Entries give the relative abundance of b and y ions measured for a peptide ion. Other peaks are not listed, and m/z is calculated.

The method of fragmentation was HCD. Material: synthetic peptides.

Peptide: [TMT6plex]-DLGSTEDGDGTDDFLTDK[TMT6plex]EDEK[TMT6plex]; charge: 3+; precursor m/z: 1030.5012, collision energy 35
345.197 ... 90 b1
376.276 ... 44 y1
458.281 ... 31 b2
505.318 ... 84 y2
515.303 ... 29 b3
553.827 ... 83 y5^2
602.335 ... 39 b4
611.340 ... 10 y6^2
620.345 ... 23 y3
661.864 ... 17 y7^2
703.382 ... 21 b5
718.406 ... 11 y8^2
749.388 ... 22 y4
791.940 ... 48 y9^2
832.425 ... 30 b6
849.454 ... 34 y10^2
906.967 ... 4 y11^2
947.452 ... 100 b7
957.491 ... 2 y12^2
986.002 ... 35 y13^2
1004.473 ... 10 b8
1072.026 ... 28 y15^2
1106.646 ... 18 y5
1119.500 ... 63 b9
1129.539 ... 8 y16^2
1171.058 ... 5 b18^2
1176.522 ... 9 b10
1194.061 ... 3 y17^2
1221.673 ... 14 y6
1235.579 ... 3 b19^2
1244.584 ... 3 y18^2
1288.100 ... 3 y19^2
1293.093 ... 14 b20^2
1322.720 ... 25 y7
1357.614 ... 3 b21^2
1373.153 ... 4 y21^2
1392.596 ... 18 b12
1435.804 ... 10 y8
1507.623 ... 29 b13
1582.873 ... 6 y9
1654.692 ... 5 b14
1767.776 ... 3 b15
1812.927 ... 3 y11
1983.850 ... 8 b17

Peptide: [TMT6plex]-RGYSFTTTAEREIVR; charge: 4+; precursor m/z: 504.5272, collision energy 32
175.119 ... 85 y1
193.639 ... 9 b1^2
222.150 ... 6 b2^2
274.187 ... 11 y2
303.682 ... 8 b3^2
336.711 ... 58 y5^2
347.198 ... 11 b4^2
387.271 ... 26 y3
420.732 ... 15 b5^2
436.751 ... 15 y7^2
471.256 ... 23 b6^2
487.275 ... 43 y8^2
500.598 ... 38 b11^3
516.314 ... 40 y4
521.780 ... 30 b7^2
537.799 ... 77 y9^2
543.612 ... 49 b12^3
543.946 ... 45 y14^3
572.303 ... 57 b8^2
581.307 ... 68 b13^3
588.323 ... 100 y10^2
607.822 ... 38 b9^2
614.330 ... 91 b14^3
661.857 ... 38 y11^2
672.343 ... 28 b10^2
705.373 ... 15 y12^2
786.904 ... 8 y13^2
814.915 ... 6 b12^2
815.415 ... 13 y14^2
871.457 ... 9 b13^2

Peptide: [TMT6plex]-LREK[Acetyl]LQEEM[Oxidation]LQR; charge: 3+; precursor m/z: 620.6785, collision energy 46
175.119 ... 100 y1
250.181 ... 17 b2^2
303.178 ... 18 y2
314.703 ... 14 b3^2
343.254 ... 19 b1
399.755 ... 27 b4^2
416.262 ... 19 y3
456.297 ... 21 b5^2
520.327 ... 63 b6^2
584.848 ... 59 b7^2
628.398 ... 82 b3
649.369 ... 36 b8^2
798.503 ... 5 b4
911.588 ... 6 b5
1039.646 ... 4 b6
1297.731 ... 5 b8

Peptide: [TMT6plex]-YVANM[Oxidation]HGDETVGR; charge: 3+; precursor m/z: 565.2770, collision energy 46
175.119 ... 44 y1
232.140 ... 16 y2
331.209 ... 14 y3
393.234 ... 93 b1
432.257 ... 29 y4
435.707 ... 8 y8^2
492.302 ... 88 b2
561.299 ... 56 y5
563.339 ... 97 b3
676.326 ... 21 y6
677.382 ... 100 b4
733.348 ... 73 y7
870.406 ... 11 y8

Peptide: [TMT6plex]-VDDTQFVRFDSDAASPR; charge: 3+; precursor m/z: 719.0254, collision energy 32
175.119 ... 12 y1
272.172 ... 12 y2
444.266 ... 25 b2
501.278 ... 100 y5
559.292 ... 62 b3
595.822 ... 12 b8^2
703.337 ... 38 y7
726.870 ... 50 b10^2
788.399 ... 25 b5
798.892 ... 62 y14^2
827.899 ... 75 b12^2
856.405 ... 12 y15^2
863.418 ... 12 b13^2
898.936 ... 12 b14^2
913.919 ... 12 y16^2
942.452 ... 12 b15^2
965.432 ... 12 y9

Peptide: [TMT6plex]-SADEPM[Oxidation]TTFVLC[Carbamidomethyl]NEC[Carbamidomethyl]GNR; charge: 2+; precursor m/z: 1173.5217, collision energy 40
175.119 ... 13 y1
317.202 ... 22 b1
346.183 ... 5 y3
388.239 ... 12 b2
503.266 ... 100 b3
506.214 ... 18 y4
632.309 ... 33 b4
635.257 ... 3 y5
729.362 ... 6 b5
749.299 ... 5 y6
909.330 ... 7 y7
1022.414 ... 12 y8
1078.492 ... 2 b8
1121.483 ... 8 y9
1268.551 ... 11 y10
1369.599 ... 19 y11
1470.646 ... 9 y12

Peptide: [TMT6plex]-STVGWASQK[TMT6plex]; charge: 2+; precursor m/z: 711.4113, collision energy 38
317.202 ... 39 b1
376.276 ... 100 y1
418.250 ... 41 b2
504.334 ... 17 y2
517.318 ... 30 b3
574.340 ... 36 b4
591.366 ... 50 y3
662.403 ... 39 y4
760.419 ... 27 b5
831.456 ... 24 b6
848.483 ... 16 y5
905.504 ... 52 y6
918.488 ... 11 b7
1004.573 ... 12 y7
1105.620 ... 13 y8

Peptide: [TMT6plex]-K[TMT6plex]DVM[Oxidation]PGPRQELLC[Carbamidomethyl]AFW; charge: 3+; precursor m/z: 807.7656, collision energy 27
205.097 ... 87 y1
351.731 ... 28 b2^2
352.166 ... 100 y2
401.265 ... 7 b3^2
423.203 ... 6 y3
474.783 ... 22 b4^2
551.820 ... 2 b6^2
583.233 ... 7 y4
678.397 ... 2 b8^2
702.455 ... 7 b2
737.369 ... 2 y12^2
806.948 ... 6 b10^2
863.490 ... 13 b11^2
920.032 ... 28 b12^2
948.559 ... 2 b4
1000.047 ... 22 b13^2
1035.566 ... 91 b14^2
1109.100 ... 44 b15^2
1473.731 ... 2 y12

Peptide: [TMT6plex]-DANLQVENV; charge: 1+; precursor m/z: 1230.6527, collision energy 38
232.129 ... 1 y2
345.197 ... 40 b1
416.234 ... 31 b2
530.277 ... 100 b3
643.361 ... 51 b4
771.420 ... 73 b5
870.488 ... 14 b6
999.531 ... 8 b7
1113.574 ... 2 b8

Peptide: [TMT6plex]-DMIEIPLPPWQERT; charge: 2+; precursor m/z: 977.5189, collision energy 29
276.167 ... 12 y2
345.197 ... 32 b1
405.209 ... 2 y3
457.230 ... 1 y7^2
476.238 ... 27 b2
533.268 ... 3 y4
589.322 ... 29 b3
718.364 ... 84 b4
816.400 ... 6 y6
831.448 ... 95 b5
913.453 ... 54 y7
917.990 ... 18 b13^2
928.501 ... 9 b6
1026.537 ... 4 y8
1041.585 ... 46 b7
1123.589 ... 100 y9
1236.674 ... 22 y10
1365.716 ... 14 y11
1478.800 ... 5 y12
1609.841 ... 10 y13

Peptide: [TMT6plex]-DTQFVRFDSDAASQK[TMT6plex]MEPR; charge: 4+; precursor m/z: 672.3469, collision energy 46
175.119 ... 52 y1
272.172 ... 100 y2
345.197 ... 19 b1
401.214 ... 2 y3
445.260 ... 2 y5^2
446.245 ... 12 b2
488.774 ... 6 b6^2
532.255 ... 3 y4
552.805 ... 1 y7^2
574.303 ... 35 b3
619.822 ... 12 b8^2
623.842 ... 5 y9^2
663.338 ... 2 b9^2
720.852 ... 23 b10^2
721.372 ... 31 b4
724.872 ... 2 y11^2
756.370 ... 5 b11^2
791.889 ... 2 b12^2
820.440 ... 5 b5
835.405 ... 2 b13^2
899.434 ... 1 b14^2
1104.603 ... 1 y7
1440.696 ... 1 b10

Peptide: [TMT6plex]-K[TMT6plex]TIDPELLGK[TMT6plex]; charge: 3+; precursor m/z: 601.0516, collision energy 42
294.218 ... 3 b1^2
344.742 ... 11 b2^2
376.276 ... 10 y1
401.284 ... 7 b3^2
433.297 ... 32 y2
458.797 ... 100 b4^2
507.323 ... 3 b5^2
546.381 ... 22 y3
571.845 ... 19 b6^2
587.428 ... 4 b1
628.387 ... 4 b7^2
659.465 ... 11 y4
688.476 ... 4 b2
788.508 ... 3 y5
801.560 ... 2 b3
885.561 ... 26 y6
916.587 ... 11 b4
1000.588 ... 1 y7
1142.682 ... 2 b6

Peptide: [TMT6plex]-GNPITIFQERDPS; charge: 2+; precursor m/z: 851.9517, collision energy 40
203.103 ... 32 y2
287.192 ... 48 b1
318.130 ... 5 y3
401.235 ... 100 b2
474.231 ... 24 y4
498.287 ... 27 b3
603.273 ... 4 y5
611.371 ... 34 b4
693.391 ... 10 b10^2
712.419 ... 55 b5
750.904 ... 28 b11^2
825.503 ... 27 b6
878.400 ... 10 y7
972.572 ... 10 b7
991.484 ... 5 y8
1092.532 ... 16 y9
1205.616 ... 3 y10
1229.673 ... 4 b9
1302.669 ... 17 y11

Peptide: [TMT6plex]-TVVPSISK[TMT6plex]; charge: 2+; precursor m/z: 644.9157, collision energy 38
331.218 ... 39 b1
332.216 ... 4 y4^2
376.276 ... 24 y1
380.742 ... 2 y5^2
430.286 ... 76 b2
463.308 ... 22 y2
529.355 ... 72 b3
576.392 ... 9 y3
663.424 ... 9 y4
713.440 ... 4 b5
760.477 ... 100 y5
826.524 ... 4 b6
859.545 ... 15 y6
958.613 ... 7 y7